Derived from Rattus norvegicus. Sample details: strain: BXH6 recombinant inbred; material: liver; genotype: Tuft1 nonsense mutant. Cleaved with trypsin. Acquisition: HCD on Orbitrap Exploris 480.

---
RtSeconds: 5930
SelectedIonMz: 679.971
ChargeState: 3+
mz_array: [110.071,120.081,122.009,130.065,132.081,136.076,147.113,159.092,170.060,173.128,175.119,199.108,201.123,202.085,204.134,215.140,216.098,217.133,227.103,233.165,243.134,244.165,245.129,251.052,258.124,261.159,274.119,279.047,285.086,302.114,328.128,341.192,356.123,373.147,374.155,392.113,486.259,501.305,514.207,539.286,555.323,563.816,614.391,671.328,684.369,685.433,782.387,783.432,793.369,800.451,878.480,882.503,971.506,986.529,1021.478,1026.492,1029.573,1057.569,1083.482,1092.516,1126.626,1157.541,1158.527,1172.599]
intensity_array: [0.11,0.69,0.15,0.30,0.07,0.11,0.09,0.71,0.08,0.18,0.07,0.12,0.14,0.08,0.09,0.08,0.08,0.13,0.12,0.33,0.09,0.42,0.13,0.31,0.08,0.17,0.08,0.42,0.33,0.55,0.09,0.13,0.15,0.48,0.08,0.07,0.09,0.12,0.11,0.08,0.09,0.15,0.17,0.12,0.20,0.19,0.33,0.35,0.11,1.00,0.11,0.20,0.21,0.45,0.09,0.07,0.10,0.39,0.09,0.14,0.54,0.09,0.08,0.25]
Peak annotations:
- y1 +K, 147.113
- y2 +G, 204.134
- y3 +H, 341.192
- y5 +TL, 555.323
- y6 +E, 684.369
- y7 +V, 783.432
- y8 +V, 882.503
- y9 +F, 1029.573
- y10 +P, 1126.626
- y10++, 563.816
- b2 +C[+45.9877]E, 279.047
- a1, 122.009
- a2, 251.052
- immonium H, 110.071
- immonium F, 120.081
Peptide call: C[+45.9877]ELENC[+45.9877]QPFVVETLHGK
Match confidence: 99%
Theoretical neutral mass: 2036.8828 Da
From protein: Amidophosphoribosyltransferase (Ppat, P35433)
Residues whose order the peaks leave open: C1-E2, L3-Q7, T13-L14